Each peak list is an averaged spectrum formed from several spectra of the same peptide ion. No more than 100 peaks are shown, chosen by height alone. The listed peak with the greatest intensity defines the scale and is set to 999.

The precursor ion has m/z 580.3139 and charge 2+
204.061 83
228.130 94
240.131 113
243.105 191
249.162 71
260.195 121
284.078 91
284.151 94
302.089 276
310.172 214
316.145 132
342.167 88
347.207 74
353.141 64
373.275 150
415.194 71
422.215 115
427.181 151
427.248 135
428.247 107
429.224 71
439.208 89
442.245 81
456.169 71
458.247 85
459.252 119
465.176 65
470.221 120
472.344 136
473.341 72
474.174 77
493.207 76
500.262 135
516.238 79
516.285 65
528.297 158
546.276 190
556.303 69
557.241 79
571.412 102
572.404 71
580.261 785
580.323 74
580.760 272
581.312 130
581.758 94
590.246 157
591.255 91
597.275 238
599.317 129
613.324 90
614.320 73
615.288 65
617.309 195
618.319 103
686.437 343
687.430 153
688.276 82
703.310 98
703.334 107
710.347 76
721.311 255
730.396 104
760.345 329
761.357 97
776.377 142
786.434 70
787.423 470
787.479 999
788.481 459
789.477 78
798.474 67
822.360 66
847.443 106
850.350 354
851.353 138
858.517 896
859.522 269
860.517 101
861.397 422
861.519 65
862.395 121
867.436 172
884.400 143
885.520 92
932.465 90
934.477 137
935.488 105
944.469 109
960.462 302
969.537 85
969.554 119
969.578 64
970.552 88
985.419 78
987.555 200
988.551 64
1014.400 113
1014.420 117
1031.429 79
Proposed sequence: GDEATDVVLLK 99%
PTMs: none
Explained intensity: 34%
Residues whose order the peaks leave open: G1-D2, L10-K11
Fragment ions: {"260.20": "y2", "373.28": "y3", "472.34": "y4", "571.41": "y5", "686.44": "y6", "787.48": "y7", "858.52": "y8", "987.56": "y9", "302.09": "b3", "474.17": "b5", "688.28": "b7", "969.55": "y9-H2O", "284.08": "b3-H2O", "456.17": "b5-H2O", "316.15": "internal-TDV", "427.25": "internal-DVVL", "473.34": "y4 13C", "687.43": "y6 13C", "788.48": "y7 13C", "789.48": "y7 13C2", "859.52": "y8 13C", "860.52": "y8 13C2", "861.52": "y8 13C3", "970.55": "y9-H2O 13C", "988.55": "y9 13C"}

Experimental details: In terms of species, the sample is from Zea mays. Fragmentation by CID.